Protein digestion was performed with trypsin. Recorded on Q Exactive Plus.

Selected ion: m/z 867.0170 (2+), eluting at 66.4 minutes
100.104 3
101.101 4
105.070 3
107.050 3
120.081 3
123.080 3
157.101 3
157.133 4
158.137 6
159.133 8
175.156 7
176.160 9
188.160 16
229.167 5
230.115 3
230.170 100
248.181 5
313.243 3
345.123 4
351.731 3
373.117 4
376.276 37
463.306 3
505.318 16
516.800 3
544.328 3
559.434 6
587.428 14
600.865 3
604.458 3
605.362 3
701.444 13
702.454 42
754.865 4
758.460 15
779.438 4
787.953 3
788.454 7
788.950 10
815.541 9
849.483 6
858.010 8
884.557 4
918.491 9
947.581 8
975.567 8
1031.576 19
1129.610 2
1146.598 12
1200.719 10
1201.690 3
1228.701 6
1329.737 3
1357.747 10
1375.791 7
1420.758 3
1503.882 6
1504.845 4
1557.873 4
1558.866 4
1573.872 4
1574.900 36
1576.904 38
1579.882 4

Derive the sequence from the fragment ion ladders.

In neutral form, the 2+ precursor at m/z 867.0170 has a mass of 1732.019 Da.

y ladder as read from the C-terminus, with water plus a proton (19.018) as the base:
y1 376.276: +357.258 = K(+229.16)
y2 505.318: +129.042 = E
y4 701.444: +196.126 = possibly P + V (order not shown)
y5 758.460: +57.016 = G
y6 918.491: +160.031 = C(+57.02)
y7 1031.576: +113.085 = L/I
y8 1146.598: +115.022 = D
From the end of the y ladder to the whole peptide (MH+): 586.43 = K(+229.16) with the terminal +229.16

b series read N-terminus first; origin at a proton (1.007):
b1 587.428: +586.421 = K(+229.16) with the terminal +229.16
b2 702.454: +115.026 = D
b3 815.541: +113.087 = L/I
b4 975.567: +160.026 = C(+57.02)
b? 1228.701: +253.134 = possibly P + R (order not shown)
b? 1357.747: +129.046 = E
From the final b ion to the full peptide (MH+, water subtracted): 357.27 = K(+229.16)

Combined: (tmt)-K(tmt)DLC(cam)G{196.126}EK(tmt). These steps give only the mass of each gap. Leu and Ile weigh the same, so both are written L.

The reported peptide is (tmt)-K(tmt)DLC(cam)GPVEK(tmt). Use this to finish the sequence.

Gap 196.126 -> PV (196.121)
Whole peptide: calculated 1732.016 Da, measured 1732.019.

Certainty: 99%
What each peak is:
230.170: cleaved tag
376.276: y1
505.318: y2
516.800: b5^2
559.434: a1
587.428: b1
701.444: y4
702.454: b2
758.460: y5
815.541: b3
858.010: precursor-H2O^2
918.491: y6
975.567: b4
1031.576: y7
1146.598: y8
1200.719: a7
1228.701: b7
1357.747: b8